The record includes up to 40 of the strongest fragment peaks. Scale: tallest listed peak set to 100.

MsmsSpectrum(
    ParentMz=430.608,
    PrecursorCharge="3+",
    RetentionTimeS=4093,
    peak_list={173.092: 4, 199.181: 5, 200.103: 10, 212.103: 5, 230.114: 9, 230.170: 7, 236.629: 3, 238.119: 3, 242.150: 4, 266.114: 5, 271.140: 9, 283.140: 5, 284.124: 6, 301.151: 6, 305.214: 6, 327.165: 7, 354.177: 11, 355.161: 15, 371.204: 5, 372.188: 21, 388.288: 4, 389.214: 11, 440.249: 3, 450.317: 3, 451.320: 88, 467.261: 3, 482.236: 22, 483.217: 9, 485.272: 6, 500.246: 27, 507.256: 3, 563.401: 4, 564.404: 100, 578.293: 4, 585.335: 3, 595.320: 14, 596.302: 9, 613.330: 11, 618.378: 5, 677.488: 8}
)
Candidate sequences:
- QTAAQLILK[TMTpro] | secure, 99%
PTMs: a TMTpro tag on K9
Formula: C52[13C]7H105N13[15N]2O16
Theoretical neutral mass: 1288.8039 Da
Matched intensity: 83%
Protein: Core histone macro-H2A.1 (Macroh2a1, Q02874)
Location: 320-328
Species: Rattus norvegicus
Measured neutral mass: 1288.802 Da
Order not shown by the fragments: Q1-T2
What each peak is: 173.092 [int(TA)], 200.103 [int(AQ)], 212.103 [b(2)-H2O], 230.114 [b(2)], 242.150 [int(QL)], 271.140 [int(AAQ)], 283.140 [b(3)-H2O], 284.124 [b(3)-NH3], 301.151 [b(3)], 305.214 [intact tag], 354.177 [b(4)-H2O], 355.161 [b(4)-NH3], 372.188 [b(4)], 451.320 [y(1)], 482.236 [b(5)-H2O], 483.217 [b(5)-NH3], 500.246 [b(5)], 564.404 [y(2)], 585.335 [a(6)], 595.320 [b(6)-H2O], 596.302 [b(6)-NH3], 613.330 [b(6)], 677.488 [y(3)]

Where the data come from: The material is from Rattus norvegicus. Conditions of this sample: material: hippocampus; time: young adult (8 weeks old at start); tmt mix: ethanol gavage and water gavage rats; fraction: 3. Protein digestion was performed with trypsin. MS instrument: Q Exactive HF.